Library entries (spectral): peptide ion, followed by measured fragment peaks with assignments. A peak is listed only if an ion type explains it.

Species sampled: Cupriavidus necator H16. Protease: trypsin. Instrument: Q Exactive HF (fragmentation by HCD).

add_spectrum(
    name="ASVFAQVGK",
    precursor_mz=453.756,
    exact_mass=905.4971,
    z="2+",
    masses=[72.082, 84.045, 84.081, 101.071, 120.081, 129.102, 130.086, 131.082, 141.066, 147.113, 159.077, 186.124, 187.108, 200.103, 204.134, 219.149, 240.134, 247.144, 258.145, 303.202, 325.187, 347.171, 413.251, 414.234, 431.261, 446.240, 502.298, 649.367, 748.434],
    heights=[1000, 51, 46, 94, 124, 83, 35, 173, 43, 67, 189, 31, 53, 38, 125, 109, 219, 56, 38, 149, 36, 116, 28, 43, 52, 50, 295, 361, 61],
    label=["imm(V)", "imm(Q-NH3)", "imm(K-NH3)", "imm(Q)", "imm(F)", "y1-H2O", "y1-NH3", "a2", "b2-H2O", "y1", "b2", "y2-H2O", "y2-NH3", "internal-AQ", "y2", "internal-VF-CO", "b3-H2O", "internal-VF", "b3", "y3", "y6++", "internal-FAQ", "y4-H2O", "y4-NH3", "y4", "internal-VFAQ", "y5", "y6", "y7"]
)
Certainty: 99%

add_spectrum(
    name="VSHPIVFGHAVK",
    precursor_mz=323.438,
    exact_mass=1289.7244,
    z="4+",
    masses=[110.072, 120.081, 129.102, 130.086, 147.113, 159.113, 187.108, 246.181, 304.164, 310.212, 435.235, 484.289, 511.300, 658.368, 757.436],
    heights=[1000, 425, 310, 238, 377, 276, 98, 209, 233, 176, 100, 229, 301, 501, 721],
    label=["imm(H)", "imm(F)", "y1-H2O", "y1-NH3", "y1", "y3++", "b2", "y2", "internal-VFG", "internal-PIV", "internal-SHPI", "y9++", "y5", "y6", "y7"]
)
Certainty: 99%